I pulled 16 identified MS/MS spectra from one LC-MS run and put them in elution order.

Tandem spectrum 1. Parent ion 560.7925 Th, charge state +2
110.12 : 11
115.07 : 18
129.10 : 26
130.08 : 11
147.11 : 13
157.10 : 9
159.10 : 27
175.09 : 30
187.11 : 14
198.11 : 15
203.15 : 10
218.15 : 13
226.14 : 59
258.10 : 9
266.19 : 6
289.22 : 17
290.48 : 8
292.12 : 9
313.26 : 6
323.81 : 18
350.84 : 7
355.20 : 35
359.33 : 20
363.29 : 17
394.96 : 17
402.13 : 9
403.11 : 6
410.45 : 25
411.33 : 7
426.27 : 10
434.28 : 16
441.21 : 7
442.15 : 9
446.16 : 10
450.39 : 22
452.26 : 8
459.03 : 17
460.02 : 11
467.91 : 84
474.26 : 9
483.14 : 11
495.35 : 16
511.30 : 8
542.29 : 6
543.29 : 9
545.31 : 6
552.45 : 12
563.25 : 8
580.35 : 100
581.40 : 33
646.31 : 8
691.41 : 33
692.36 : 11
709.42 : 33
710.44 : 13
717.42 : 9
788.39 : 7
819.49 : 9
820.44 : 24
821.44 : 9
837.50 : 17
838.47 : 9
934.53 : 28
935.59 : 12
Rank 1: VSPQEPGHAAK, probability 0.99
Ion assignments: {"y1": 147.11, "y2": 218.15, "y3": 289.22, "y4": 426.27, "y6": 580.35, "y7": 709.42, "y7^2+": 355.20, "y8": 837.50, "y9": 934.53, "y9^2+": 467.91, "y10^2+": 511.30, "b2": 187.11, "y1-H2O": 129.10, "y6-NH3": 563.25, "y8-H2O": 819.49, "y8-NH3": 820.44, "b3-H2O": 266.19, "a2": 159.10, "imm H": 110.12, "y6 isotope": 581.40, "y7 isotope": 710.44, "y8-NH3 isotope": 821.44, "y8 isotope": 838.47, "y9 isotope": 935.59}

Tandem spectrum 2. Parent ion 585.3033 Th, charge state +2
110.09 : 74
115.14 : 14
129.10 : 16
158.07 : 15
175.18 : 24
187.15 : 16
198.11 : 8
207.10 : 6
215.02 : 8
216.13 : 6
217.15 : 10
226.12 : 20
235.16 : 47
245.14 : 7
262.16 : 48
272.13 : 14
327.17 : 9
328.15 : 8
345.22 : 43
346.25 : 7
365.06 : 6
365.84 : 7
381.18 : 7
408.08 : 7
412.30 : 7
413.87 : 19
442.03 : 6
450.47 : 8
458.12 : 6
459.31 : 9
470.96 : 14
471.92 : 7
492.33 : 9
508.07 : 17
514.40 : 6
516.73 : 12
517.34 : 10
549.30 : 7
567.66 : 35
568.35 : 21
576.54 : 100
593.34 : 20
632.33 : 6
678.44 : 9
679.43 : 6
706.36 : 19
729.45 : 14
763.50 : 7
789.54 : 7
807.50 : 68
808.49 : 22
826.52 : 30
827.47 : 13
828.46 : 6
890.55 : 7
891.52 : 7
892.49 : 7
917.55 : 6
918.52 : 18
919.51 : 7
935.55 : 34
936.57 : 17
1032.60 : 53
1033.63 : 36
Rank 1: HPQTLTTESR, probability 0.99
Ion assignments: {"y1": 175.18, "y2": 262.16, "y4": 492.33, "y5": 593.34, "y6": 706.36, "y7": 807.50, "y8": 935.55, "y9": 1032.60, "y9^2+": 516.73, "b2": 235.16, "b6": 678.44, "y1-NH3": 158.07, "y2-NH3": 245.14, "y7-H2O": 789.54, "y8-H2O": 917.55, "y8-NH3": 918.52, "y8-H2O^2+": 459.31, "b2-H2O": 217.15, "b3-H2O": 345.22, "b8-H2O": 890.55, "a2": 207.10, "a5": 549.30, "prec-H2O^2+": 576.54, "y7 isotope": 808.49, "y8-NH3 isotope": 919.51, "y8 isotope": 936.57, "y9 isotope": 1033.63}

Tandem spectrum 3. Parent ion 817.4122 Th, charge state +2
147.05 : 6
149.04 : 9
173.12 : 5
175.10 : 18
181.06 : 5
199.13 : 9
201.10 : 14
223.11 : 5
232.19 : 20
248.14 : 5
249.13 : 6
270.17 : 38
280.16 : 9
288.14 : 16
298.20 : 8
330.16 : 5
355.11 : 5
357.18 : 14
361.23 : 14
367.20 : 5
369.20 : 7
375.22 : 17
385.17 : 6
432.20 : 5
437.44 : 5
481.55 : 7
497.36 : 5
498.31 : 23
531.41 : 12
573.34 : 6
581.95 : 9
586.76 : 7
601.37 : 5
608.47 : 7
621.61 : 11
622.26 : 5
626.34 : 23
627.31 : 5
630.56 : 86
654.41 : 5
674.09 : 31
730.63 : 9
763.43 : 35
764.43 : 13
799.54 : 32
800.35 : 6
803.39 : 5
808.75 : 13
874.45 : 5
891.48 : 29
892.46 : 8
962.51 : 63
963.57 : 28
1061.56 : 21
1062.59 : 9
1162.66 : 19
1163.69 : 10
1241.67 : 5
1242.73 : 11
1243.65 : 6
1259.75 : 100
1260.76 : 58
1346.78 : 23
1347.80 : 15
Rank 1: SSLSPTVAQHQHEGR, probability 0.99
Ion assignments: {"y2": 232.19, "y3": 361.23, "y4": 498.31, "y5": 626.34, "y6": 763.43, "y7": 891.48, "y8": 962.51, "y9": 1061.56, "y9^2+": 531.41, "y10": 1162.66, "y10^2+": 581.95, "y11": 1259.75, "y11^2+": 630.56, "y12": 1346.78, "y12^2+": 674.09, "b3": 288.14, "b4": 375.22, "b6": 573.34, "y5-H2O": 608.47, "y7-NH3": 874.45, "y7-H2O^2+": 437.44, "y11-H2O": 1241.67, "y11-NH3": 1242.73, "b3-H2O": 270.17, "b4-H2O": 357.18, "b7-H2O": 654.41, "a2": 147.05, "b2 or y1": 175.10, "y13^2+ or b14^2+": 730.63, "prec-H2O^2+": 808.75, "y5 isotope": 627.31, "y6 isotope": 764.43, "y7 isotope": 892.46, "y8 isotope": 963.57, "y9 isotope": 1062.59, "y10 isotope": 1163.69, "y11-NH3 isotope": 1243.65, "y11 isotope": 1260.76, "y12 isotope": 1347.80}

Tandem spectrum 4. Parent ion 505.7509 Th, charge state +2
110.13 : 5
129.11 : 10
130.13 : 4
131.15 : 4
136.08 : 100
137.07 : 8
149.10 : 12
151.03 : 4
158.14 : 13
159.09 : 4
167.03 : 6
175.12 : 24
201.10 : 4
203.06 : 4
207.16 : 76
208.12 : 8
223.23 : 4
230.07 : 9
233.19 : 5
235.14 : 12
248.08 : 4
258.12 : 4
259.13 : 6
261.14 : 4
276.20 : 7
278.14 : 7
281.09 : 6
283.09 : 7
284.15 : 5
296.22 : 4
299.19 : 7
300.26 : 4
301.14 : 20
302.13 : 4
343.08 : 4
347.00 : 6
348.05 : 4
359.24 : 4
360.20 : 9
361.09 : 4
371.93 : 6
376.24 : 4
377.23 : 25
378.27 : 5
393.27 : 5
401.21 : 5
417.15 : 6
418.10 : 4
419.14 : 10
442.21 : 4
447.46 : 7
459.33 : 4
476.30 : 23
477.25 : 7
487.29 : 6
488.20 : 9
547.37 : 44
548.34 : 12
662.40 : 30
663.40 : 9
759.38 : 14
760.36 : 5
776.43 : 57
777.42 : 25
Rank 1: AYNDAVTTR, probability 0.99
Ion assignments: {"y1": 175.12, "y2": 276.20, "y3": 377.23, "y4": 476.30, "y5": 547.37, "y6": 662.40, "y7": 776.43, "b2": 235.14, "y1-NH3": 158.14, "y2-NH3": 259.13, "y3-H2O": 359.24, "y3-NH3": 360.20, "y4-NH3": 459.33, "y7-NH3": 759.38, "a2": 207.16, "imm Y": 136.08, "y3 isotope": 378.27, "y4 isotope": 477.25, "y5 isotope": 548.34, "y6 isotope": 663.40, "y7-NH3 isotope": 760.36, "y7 isotope": 777.42}

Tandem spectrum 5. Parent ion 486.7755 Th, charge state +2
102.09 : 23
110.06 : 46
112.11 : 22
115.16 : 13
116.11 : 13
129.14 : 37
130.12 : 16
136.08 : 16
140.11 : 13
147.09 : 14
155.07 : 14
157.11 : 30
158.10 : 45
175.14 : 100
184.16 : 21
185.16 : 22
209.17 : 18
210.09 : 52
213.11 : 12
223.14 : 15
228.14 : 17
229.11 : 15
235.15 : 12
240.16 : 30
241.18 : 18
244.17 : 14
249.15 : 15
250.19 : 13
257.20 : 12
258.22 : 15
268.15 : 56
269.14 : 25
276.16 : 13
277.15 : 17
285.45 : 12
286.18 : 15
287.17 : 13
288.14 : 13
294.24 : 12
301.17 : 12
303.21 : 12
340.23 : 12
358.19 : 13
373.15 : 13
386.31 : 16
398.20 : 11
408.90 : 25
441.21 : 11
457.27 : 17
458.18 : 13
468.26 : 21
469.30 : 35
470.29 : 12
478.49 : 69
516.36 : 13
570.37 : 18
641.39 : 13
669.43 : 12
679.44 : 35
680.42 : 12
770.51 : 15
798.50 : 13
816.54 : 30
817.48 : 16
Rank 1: RHYLVER, probability 0.99
Ion assignments: {"y1": 175.14, "y4": 516.36, "y5": 679.44, "y5^2+": 340.23, "y6": 816.54, "y6^2+": 408.90, "b2": 294.24, "b3": 457.27, "b4": 570.37, "b5": 669.43, "b6": 798.50, "y1-H2O": 157.11, "y1-NH3": 158.10, "b2-H2O": 276.16, "b2-NH3": 277.15, "a1": 129.14, "imm H": 110.06, "imm Y": 136.08, "y5 isotope": 680.42, "y6 isotope": 817.48}

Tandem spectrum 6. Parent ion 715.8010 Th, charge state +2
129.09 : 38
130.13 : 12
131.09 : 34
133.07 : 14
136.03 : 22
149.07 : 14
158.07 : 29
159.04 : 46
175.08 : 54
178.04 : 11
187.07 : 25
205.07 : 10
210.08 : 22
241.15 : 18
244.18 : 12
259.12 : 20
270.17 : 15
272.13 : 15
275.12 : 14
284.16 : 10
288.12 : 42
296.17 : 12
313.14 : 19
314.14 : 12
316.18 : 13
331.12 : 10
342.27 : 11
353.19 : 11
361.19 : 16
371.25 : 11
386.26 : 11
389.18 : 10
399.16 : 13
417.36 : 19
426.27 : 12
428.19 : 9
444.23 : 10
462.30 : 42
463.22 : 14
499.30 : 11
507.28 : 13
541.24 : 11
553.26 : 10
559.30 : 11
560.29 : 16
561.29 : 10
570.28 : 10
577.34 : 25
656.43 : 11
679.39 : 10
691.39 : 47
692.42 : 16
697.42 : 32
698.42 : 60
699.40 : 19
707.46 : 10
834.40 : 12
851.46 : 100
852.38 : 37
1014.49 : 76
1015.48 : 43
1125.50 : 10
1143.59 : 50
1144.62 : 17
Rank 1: TGEEYC[+57.0215]NDTSVR, probability 0.99
Ion assignments: {"y1": 175.08, "y3": 361.19, "y4": 462.30, "y5": 577.34, "y6": 691.39, "y7": 851.46, "y7^2+": 426.27, "y8": 1014.49, "y9": 1143.59, "b2": 159.04, "b3": 288.12, "y5-H2O": 559.30, "y5-NH3": 560.29, "y7-NH3": 834.40, "y9-H2O": 1125.50, "b3-H2O": 270.17, "b4-H2O": 399.16, "a2": 131.09, "a4": 389.18, "imm Y": 136.03, "y4 isotope": 463.22, "y6 isotope": 692.42, "y7 isotope": 852.38, "y8 isotope": 1015.48, "y9 isotope": 1144.62}

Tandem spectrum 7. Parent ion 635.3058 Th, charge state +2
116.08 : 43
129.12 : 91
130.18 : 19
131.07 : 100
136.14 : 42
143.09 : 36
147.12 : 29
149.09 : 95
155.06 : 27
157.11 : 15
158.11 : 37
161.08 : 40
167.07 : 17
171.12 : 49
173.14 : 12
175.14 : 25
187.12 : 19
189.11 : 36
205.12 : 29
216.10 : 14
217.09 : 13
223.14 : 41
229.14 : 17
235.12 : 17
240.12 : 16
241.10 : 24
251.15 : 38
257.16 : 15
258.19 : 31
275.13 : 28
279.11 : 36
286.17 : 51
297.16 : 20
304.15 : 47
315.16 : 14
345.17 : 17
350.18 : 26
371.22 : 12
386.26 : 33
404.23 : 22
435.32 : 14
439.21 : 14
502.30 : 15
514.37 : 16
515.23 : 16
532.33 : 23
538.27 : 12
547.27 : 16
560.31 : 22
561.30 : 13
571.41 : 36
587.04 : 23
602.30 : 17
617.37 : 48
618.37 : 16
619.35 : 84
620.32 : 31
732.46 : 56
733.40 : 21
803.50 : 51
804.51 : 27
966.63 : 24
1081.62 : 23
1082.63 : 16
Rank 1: STDYAISQEQK, probability 0.99
Ion assignments: {"y1": 147.12, "y2": 275.13, "y3": 404.23, "y4": 532.33, "y5": 619.35, "y6": 732.46, "y7": 803.50, "y8": 966.63, "y9": 1081.62, "b2": 189.11, "b3": 304.15, "b5": 538.27, "y1-H2O": 129.12, "y2-H2O": 257.16, "y4-H2O": 514.37, "y5-NH3": 602.30, "b2-H2O": 171.12, "b3-H2O": 286.17, "a2": 161.08, "a4": 439.21, "imm Y": 136.14, "y5 isotope": 620.32, "y6 isotope": 733.40, "y7 isotope": 804.51, "y9 isotope": 1082.63}

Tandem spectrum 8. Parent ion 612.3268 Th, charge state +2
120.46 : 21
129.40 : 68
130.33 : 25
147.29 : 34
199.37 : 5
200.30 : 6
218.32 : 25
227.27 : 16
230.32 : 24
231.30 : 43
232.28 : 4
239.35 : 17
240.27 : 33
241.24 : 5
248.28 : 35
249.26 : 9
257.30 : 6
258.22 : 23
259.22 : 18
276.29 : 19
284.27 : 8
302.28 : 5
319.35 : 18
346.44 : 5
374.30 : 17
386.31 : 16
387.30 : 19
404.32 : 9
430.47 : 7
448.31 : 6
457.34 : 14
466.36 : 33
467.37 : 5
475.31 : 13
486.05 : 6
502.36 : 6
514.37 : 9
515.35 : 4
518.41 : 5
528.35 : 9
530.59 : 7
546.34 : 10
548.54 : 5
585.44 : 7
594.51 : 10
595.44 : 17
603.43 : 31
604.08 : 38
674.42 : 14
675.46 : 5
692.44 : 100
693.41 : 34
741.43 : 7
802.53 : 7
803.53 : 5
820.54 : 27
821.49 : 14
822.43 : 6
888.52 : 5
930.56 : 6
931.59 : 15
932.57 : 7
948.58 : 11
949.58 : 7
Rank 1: QFQKPEFTAK, probability 0.99
Ion assignments: {"y1": 147.29, "y2": 218.32, "y3": 319.35, "y4": 466.36, "y5": 595.44, "y6": 692.44, "y7": 820.54, "y8": 948.58, "y9^2+": 548.54, "b2": 276.29, "b3": 404.32, "y2-H2O": 200.30, "y3-NH3": 302.28, "y4-H2O": 448.31, "y7-H2O": 802.53, "y8-H2O": 930.56, "y8-NH3": 931.59, "b2-H2O": 258.22, "b3-H2O": 386.31, "b3-NH3": 387.30, "b4-H2O": 514.37, "b6-NH3": 741.43, "b7-NH3": 888.52, "a2": 248.28, "prec-H2O^2+": 603.43, "y4 isotope": 467.37, "y6 isotope": 693.41, "y7 isotope": 821.49, "y8-NH3 isotope": 932.57, "y8 isotope": 949.58}

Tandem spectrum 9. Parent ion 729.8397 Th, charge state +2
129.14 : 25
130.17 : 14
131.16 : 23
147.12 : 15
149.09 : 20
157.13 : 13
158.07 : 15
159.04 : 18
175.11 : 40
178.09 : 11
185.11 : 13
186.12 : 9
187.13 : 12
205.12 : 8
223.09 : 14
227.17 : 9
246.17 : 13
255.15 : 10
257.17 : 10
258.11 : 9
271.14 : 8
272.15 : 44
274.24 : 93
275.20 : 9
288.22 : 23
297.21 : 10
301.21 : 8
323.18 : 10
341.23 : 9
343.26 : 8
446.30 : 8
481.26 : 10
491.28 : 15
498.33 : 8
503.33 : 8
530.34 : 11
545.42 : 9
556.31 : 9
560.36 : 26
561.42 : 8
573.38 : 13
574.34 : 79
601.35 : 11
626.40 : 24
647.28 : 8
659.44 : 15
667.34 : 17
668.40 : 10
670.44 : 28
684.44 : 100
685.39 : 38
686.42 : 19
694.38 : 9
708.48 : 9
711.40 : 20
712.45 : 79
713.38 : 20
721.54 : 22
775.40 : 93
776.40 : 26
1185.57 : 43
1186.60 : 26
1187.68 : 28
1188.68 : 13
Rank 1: RDPSLDPEC[+57.0215]DVR, probability 0.90
Ion assignments: {"y1": 175.11, "y2": 274.24, "y6": 775.40, "y10": 1187.68, "b2": 272.15, "b6": 684.44, "b10": 1185.57, "y1-H2O": 157.13, "y2-NH3": 257.17, "b2-NH3": 255.15, "b6-NH3": 667.34, "a1": 129.14, "a3": 341.23, "b6 isotope": 685.39, "y6 isotope": 776.40, "b10 isotope": 1186.60, "y10 isotope": 1188.68}

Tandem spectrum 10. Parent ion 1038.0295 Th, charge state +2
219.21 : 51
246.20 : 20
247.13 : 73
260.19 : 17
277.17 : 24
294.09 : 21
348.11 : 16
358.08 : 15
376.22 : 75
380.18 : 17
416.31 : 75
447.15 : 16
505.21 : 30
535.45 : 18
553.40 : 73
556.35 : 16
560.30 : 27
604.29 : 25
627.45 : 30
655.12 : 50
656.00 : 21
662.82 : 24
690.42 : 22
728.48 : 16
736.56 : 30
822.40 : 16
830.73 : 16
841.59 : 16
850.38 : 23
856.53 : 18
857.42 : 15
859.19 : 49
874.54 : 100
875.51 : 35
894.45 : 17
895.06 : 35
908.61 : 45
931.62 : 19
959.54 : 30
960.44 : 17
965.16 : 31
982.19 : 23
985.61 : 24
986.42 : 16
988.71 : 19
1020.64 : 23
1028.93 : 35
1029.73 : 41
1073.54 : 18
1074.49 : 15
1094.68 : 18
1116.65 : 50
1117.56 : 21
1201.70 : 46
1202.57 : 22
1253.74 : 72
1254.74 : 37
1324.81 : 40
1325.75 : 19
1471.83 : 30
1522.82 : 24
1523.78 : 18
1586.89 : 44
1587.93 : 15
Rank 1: VFEIDFAHNQPSHHGVIK, probability 0.99
Ion assignments: {"y2": 260.19, "y4": 416.31, "y5": 553.40, "y6": 690.42, "y8": 874.54, "y10": 1116.65, "y11": 1253.74, "y11^2+": 627.45, "y12": 1324.81, "y12^2+": 662.82, "y13": 1471.83, "y13^2+": 736.56, "y14": 1586.89, "y17^2+": 988.71, "b2": 247.13, "b3": 376.22, "b5": 604.29, "b7": 822.40, "b8": 959.54, "b9": 1073.54, "b10": 1201.70, "b13": 1522.82, "b15^2+": 859.19, "b16^2+": 908.61, "b17^2+": 965.16, "y5-H2O": 535.45, "y8-H2O": 856.53, "y9-NH3": 985.61, "y15-H2O^2+": 841.59, "a2": 219.21, "a3": 348.11, "a8": 931.62, "prec-H2O^2+": 1028.93, "y8 isotope": 875.51, "b8 isotope": 960.44, "y9-NH3 isotope": 986.42, "b9 isotope": 1074.49, "y10 isotope": 1117.56, "b10 isotope": 1202.57, "y11 isotope": 1254.74, "y12 isotope": 1325.75, "b13 isotope": 1523.78, "y14 isotope": 1587.93}

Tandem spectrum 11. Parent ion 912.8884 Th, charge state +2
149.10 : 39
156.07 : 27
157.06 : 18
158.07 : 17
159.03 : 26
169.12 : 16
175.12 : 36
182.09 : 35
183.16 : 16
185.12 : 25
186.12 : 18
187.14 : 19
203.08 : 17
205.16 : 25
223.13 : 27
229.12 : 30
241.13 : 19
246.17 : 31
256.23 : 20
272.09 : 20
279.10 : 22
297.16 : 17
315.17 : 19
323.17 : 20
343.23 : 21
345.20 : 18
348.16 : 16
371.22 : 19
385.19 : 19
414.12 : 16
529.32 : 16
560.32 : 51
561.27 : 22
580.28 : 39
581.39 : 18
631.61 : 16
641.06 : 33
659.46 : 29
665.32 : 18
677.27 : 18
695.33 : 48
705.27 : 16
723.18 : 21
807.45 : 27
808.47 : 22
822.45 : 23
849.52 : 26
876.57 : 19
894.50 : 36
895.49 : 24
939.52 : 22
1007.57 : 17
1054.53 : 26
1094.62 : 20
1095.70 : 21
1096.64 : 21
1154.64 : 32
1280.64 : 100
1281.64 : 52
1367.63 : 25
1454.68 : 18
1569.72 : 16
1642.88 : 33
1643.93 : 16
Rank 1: AAIDSSPEDMIDC[+57.0215]GSEK, probability 0.99
Ion assignments: {"y5": 580.28, "y6": 695.33, "y8": 939.52, "y9": 1054.53, "y11": 1280.64, "y11^2+": 641.06, "y12": 1367.63, "y13": 1454.68, "y14": 1569.72, "b3": 256.23, "b4": 371.22, "y3-H2O": 345.20, "y6-H2O": 677.27, "a4": 343.23, "y5 isotope": 581.39, "y11 isotope": 1281.64}

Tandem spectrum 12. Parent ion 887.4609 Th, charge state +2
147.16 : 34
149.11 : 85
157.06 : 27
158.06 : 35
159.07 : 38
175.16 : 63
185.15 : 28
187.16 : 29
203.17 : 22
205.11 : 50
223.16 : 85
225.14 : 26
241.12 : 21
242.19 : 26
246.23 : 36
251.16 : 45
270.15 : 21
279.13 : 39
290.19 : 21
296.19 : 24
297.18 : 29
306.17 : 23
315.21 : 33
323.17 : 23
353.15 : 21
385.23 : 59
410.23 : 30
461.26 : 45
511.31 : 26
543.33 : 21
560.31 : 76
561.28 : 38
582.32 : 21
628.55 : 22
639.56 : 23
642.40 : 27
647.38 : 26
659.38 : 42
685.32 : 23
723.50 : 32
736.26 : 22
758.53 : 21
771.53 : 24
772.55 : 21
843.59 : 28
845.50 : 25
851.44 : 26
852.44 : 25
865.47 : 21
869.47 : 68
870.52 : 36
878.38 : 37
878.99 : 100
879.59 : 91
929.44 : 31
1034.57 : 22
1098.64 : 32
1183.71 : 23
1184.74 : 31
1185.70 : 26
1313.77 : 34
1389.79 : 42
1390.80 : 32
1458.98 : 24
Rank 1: RLDSNTLEGVVEAQSR, probability 0.90
Ion assignments: {"y1": 175.16, "y4": 461.26, "y8": 845.50, "y13": 1389.79, "b2": 270.15, "b3": 385.23, "b8": 929.44, "b10^2+": 543.33, "b11": 1184.74, "b12": 1313.77, "y1-H2O": 157.06, "y7-NH3": 771.53, "a2": 242.19, "a6": 659.38, "prec-H2O^2+": 878.38, "b11 isotope": 1185.70, "y13 isotope": 1390.80}

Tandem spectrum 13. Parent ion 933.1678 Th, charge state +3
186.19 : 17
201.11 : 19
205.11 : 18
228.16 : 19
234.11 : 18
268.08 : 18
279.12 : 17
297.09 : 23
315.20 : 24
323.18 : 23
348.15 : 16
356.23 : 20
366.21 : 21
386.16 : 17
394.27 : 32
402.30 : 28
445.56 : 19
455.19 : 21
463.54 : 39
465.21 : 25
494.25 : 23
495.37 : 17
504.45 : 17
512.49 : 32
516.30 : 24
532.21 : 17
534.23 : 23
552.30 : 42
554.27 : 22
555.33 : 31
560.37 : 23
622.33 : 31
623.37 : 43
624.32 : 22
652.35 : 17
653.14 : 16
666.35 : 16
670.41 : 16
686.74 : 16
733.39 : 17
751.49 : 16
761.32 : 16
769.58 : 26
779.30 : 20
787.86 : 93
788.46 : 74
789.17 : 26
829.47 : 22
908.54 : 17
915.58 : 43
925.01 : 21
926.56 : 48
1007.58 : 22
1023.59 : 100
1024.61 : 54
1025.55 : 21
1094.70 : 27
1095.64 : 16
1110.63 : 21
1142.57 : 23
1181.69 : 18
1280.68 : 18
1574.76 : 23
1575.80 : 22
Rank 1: VQQPAVTTTVVVPPQAASPPPSENPASK, probability 0.98
Ion assignments: {"y2": 234.11, "y4": 402.30, "y5": 516.30, "y6^2+": 323.18, "y8": 829.47, "y10": 1023.59, "y10^2+": 512.49, "y11": 1110.63, "y12": 1181.69, "y16": 1574.76, "y16^2+": 787.86, "b2": 228.16, "b3": 356.23, "b6": 623.37, "b10-H2O": 1007.58, "b9-H2O or y9-H2O": 908.54, "y9 or b9": 926.56, "b6 isotope": 624.32, "y10 isotope": 1024.61, "y16 isotope": 1575.80}

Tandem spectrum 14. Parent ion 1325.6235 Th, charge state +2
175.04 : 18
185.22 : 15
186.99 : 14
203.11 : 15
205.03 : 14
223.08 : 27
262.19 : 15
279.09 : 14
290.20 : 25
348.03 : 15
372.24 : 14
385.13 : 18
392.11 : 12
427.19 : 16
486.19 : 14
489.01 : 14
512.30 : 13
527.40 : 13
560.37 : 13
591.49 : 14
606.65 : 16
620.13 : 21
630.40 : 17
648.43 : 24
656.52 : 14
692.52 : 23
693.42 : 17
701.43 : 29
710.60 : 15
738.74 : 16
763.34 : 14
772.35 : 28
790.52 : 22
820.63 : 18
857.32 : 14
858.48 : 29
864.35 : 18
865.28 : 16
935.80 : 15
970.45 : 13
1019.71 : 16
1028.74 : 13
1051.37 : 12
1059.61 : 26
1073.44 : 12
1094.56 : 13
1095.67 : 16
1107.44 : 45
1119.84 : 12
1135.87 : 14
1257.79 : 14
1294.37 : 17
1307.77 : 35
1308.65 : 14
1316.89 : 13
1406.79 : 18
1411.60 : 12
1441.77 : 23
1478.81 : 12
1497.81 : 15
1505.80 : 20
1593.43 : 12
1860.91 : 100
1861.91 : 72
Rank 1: AAFLSGTAAPEEVEAVNEGDSATNGSR, probability 0.90
Ion assignments: {"y1": 175.04, "y7": 692.52, "y9": 864.35, "y11": 1107.44, "y14": 1406.79, "y15": 1505.80, "y18": 1860.91, "b3": 290.20, "b7": 648.43, "b9": 790.52, "b4-H2O": 385.13, "b7-H2O": 630.40, "b8-H2O": 701.43, "b9-H2O": 772.35, "y2 or a3": 262.19, "prec-H2O^2+": 1316.89, "y18 isotope": 1861.91}

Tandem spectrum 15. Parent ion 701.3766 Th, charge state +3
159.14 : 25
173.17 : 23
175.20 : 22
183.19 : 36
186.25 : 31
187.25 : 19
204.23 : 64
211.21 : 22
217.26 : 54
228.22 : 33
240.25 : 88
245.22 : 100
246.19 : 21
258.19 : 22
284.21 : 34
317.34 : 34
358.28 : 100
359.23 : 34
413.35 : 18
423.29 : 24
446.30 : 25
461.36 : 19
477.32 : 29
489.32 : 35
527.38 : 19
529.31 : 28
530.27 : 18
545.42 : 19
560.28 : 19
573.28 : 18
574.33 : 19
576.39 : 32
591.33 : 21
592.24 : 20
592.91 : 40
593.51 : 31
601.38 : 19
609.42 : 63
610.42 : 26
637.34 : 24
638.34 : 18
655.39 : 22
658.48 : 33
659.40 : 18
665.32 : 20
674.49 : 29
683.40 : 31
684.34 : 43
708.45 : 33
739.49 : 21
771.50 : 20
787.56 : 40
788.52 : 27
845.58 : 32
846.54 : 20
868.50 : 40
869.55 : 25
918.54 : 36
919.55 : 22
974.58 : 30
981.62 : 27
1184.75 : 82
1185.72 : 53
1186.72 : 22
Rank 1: ATEKPFLMPIEHVYEIGK, probability 0.99
Ion assignments: {"y2": 204.23, "y3": 317.34, "y4": 446.30, "y5": 609.42, "y6": 708.45, "y7": 845.58, "y7^2+": 423.29, "y8": 974.58, "y10": 1184.75, "y10^2+": 592.91, "y11^2+": 658.48, "y12^3+": 477.32, "y15^3+": 601.38, "b2": 173.17, "b5": 527.38, "b6": 674.49, "b7": 787.56, "b8": 918.54, "y2-H2O": 186.25, "y5-H2O": 591.33, "b3-H2O": 284.21, "b4-NH3": 413.35, "y5 isotope": 610.42, "y7 isotope": 846.54, "b8 isotope": 919.55, "y10 isotope": 1185.72}

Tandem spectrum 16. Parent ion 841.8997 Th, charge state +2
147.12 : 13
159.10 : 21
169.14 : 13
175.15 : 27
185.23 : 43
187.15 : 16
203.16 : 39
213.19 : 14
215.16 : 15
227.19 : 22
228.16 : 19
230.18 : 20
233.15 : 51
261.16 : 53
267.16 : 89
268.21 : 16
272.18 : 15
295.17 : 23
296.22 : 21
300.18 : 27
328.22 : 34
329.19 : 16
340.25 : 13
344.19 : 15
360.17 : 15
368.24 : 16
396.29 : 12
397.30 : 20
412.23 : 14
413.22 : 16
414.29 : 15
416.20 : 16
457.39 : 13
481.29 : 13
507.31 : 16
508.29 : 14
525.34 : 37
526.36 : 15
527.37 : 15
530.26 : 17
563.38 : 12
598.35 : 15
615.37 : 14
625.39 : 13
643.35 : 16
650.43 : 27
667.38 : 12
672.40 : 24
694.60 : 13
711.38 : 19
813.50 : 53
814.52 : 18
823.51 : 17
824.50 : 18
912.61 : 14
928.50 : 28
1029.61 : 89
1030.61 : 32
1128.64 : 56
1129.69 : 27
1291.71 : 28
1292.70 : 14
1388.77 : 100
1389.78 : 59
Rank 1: M[+15.9949]FPYVTDYSGFAIR, probability 0.99
Ion assignments: {"y1": 175.15, "y5": 563.38, "y6": 650.43, "y7": 813.50, "y8": 928.50, "y9": 1029.61, "y10": 1128.64, "y11": 1291.71, "y12": 1388.77, "b2": 295.17, "a2": 267.16, "a4": 527.37, "y7 isotope": 814.52, "y9 isotope": 1030.61, "y10 isotope": 1129.69, "y11 isotope": 1292.70, "y12 isotope": 1389.78}

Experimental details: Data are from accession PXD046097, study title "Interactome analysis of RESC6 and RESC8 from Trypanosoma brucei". The material is from Trypanosoma brucei. The sample: strain: procyclic form 29-13; material: mitochondrial extract; extract: streptavidin pulldown of biotinylated proteins; genotype: RESC6-TurboID, RESC14 RNAi. The peptides result from digestion with trypsin. Instrument used: Orbitrap Fusion Lumos. Fragmentation used: HCD. MS2 resolution: low (0.5 m/z tolerance).